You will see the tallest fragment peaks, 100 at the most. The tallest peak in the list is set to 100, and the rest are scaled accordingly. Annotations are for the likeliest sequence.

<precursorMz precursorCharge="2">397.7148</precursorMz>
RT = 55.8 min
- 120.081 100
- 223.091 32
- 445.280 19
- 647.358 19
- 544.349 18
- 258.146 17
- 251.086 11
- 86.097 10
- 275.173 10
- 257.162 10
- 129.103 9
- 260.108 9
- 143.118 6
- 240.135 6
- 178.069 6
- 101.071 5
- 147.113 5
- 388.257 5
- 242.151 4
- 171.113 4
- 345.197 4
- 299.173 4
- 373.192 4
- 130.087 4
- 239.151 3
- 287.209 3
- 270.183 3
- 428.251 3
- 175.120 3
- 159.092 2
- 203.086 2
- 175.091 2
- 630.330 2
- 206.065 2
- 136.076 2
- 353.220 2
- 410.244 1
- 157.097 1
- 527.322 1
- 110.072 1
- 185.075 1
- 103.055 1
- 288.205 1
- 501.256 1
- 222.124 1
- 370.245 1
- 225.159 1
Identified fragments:
147.113  y1 +K
275.173  y2 +Q
388.257  y3 +L
445.280  y4 +G
544.349  y5 +V
647.358  y6 +C
251.086  b2 +FC
129.103  y1-H2O
130.087  y1-NH3
257.162  y2-H2O
258.146  y2-NH3
370.245  y3-H2O
428.251  y4-NH3
527.322  y5-NH3
630.330  y6-NH3
223.091  a2
143.118  internal-GL-CO
157.097  internal-VG
171.113  internal-GL
175.091  internal-CV-CO
203.086  internal-CV
242.151  internal-LQ
260.108  internal-CVG
270.183  internal-VGL
299.173  internal-GLQ
373.192  internal-CVGL
86.097  imm L/I
101.071  imm Q
120.081  imm F
Sequence: FCVGLQK
Certainty: secure, 99%
Precursor mass error: -0.8 ppm; Bond coverage: 6 of 6; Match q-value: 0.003

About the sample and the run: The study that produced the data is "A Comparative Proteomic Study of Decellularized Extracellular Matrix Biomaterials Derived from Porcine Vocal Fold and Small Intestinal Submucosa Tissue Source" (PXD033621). The specimen is from Sus scrofa. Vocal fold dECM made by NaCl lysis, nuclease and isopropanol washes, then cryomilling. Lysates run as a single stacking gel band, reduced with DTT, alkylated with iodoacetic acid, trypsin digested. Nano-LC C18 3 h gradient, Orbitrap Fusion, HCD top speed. Recorded for this sample: material: vocal fold; treatment: decellularized. The protease used was trypsin. The instrument used was Orbitrap Fusion.